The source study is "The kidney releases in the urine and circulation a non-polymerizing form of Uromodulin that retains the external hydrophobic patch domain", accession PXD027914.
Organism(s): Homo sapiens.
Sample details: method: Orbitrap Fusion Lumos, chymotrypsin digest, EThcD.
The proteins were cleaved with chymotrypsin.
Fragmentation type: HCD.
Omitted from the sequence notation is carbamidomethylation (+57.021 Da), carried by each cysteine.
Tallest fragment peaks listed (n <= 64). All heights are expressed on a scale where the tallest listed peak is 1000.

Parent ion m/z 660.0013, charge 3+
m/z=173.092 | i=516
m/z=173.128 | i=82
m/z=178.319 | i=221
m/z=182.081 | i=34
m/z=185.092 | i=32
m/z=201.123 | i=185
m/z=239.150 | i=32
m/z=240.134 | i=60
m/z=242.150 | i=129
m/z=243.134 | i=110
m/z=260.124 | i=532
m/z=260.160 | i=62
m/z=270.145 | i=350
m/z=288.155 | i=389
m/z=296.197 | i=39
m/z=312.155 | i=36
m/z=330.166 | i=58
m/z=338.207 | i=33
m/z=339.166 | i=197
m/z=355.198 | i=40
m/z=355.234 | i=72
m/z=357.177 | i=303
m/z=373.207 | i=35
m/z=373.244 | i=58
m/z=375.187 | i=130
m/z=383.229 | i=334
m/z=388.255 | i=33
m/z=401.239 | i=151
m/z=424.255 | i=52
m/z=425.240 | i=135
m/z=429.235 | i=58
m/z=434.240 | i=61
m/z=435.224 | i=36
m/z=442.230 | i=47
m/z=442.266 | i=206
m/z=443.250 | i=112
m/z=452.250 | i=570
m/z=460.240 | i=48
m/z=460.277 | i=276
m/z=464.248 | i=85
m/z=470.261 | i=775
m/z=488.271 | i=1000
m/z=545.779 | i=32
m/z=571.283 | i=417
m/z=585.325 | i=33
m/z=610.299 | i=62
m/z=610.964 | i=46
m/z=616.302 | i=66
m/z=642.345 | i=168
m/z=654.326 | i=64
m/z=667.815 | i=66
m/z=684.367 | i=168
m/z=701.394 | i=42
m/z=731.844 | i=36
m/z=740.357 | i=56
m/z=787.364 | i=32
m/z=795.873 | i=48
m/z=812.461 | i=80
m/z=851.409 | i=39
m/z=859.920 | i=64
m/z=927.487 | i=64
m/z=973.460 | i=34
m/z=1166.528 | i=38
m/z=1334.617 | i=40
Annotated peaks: 260.160 [y2] | 388.255 [y3] | 1166.528 [y9] | 571.283 [b5] | 684.367 [b6] | 812.461 [b7] | 927.487 [b8] | 464.248 [b8^2] | 545.779 [b9^2] | 610.299 [b10^2] | 1334.617 [b11] | 667.815 [b11^2] | 731.844 [b12^2] | 795.873 [b13^2] | 859.920 [b14^2] | 242.150 [y2-H2O] | 243.134 [y2-NH3] | 787.364 [b13-NH3^2] | 851.409 [b14-NH3^2] | 654.326 [precursor-NH3^3]
What it could be:
  AREVDLKDYEDQQKQL: almost certain, 99%
Intensity explained: 18% | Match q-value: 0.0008 | Order not fixed by the main ion series: A1-D5, Q15-L16